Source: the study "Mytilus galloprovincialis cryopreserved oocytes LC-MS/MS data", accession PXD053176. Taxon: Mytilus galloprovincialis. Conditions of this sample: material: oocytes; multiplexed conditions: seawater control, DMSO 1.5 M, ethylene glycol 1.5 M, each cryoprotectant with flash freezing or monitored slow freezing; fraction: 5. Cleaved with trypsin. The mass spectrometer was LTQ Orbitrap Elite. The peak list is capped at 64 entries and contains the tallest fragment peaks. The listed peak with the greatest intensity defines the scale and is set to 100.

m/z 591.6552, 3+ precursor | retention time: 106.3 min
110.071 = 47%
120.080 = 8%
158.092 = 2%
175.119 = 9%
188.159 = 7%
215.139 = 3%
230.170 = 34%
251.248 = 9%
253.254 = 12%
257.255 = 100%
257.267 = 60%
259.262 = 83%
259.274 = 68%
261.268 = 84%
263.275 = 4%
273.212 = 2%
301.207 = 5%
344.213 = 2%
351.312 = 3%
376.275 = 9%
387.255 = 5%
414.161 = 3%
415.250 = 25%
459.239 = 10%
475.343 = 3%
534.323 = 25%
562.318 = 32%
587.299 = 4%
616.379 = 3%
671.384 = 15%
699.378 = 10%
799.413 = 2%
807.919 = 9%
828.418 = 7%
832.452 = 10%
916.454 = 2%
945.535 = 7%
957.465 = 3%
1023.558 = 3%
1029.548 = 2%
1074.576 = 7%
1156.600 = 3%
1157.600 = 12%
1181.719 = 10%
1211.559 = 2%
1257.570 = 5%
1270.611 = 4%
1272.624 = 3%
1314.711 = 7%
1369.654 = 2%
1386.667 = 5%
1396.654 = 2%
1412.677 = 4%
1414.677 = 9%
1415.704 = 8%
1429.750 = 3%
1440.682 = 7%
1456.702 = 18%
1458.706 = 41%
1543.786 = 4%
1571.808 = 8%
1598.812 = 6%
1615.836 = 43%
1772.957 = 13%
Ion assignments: 175.119 [y1 +R], 616.379 [y5], 832.452 [y7 +SE], 945.535 [y8 +L], 1074.576 [y9 +E], 301.207 [b1 +[TMT6plex]-A], 415.250 [b2 +N], 562.318 [b3 +F], 699.378 [b4 +H], 828.418 [b5 +E], 158.092 [y1-17], 273.212 [a1], 387.255 [a2], 534.323 [a3], 671.384 [a4], 1772.957 [prec], 110.071 [immonium H], 120.080 [immonium F], 230.170 [cleaved tag]
Candidate: [TMT6plex]-ANFHELSENTLIR (0.99)
Chemical formula: C75[13C]4H126N21[15N]O24; Calculated monoisotopic mass: 1771.9420 Da; Share of listed intensity explained: 28%; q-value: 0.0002; Source protein: Transmembrane protein 143 (MGAL_10B009482, A0A8B6FQ82); Protein positions: 207-219; Precursor neutral mass: 1771.944 Da; Residues whose order the peaks leave open: S7-E8, N9-I12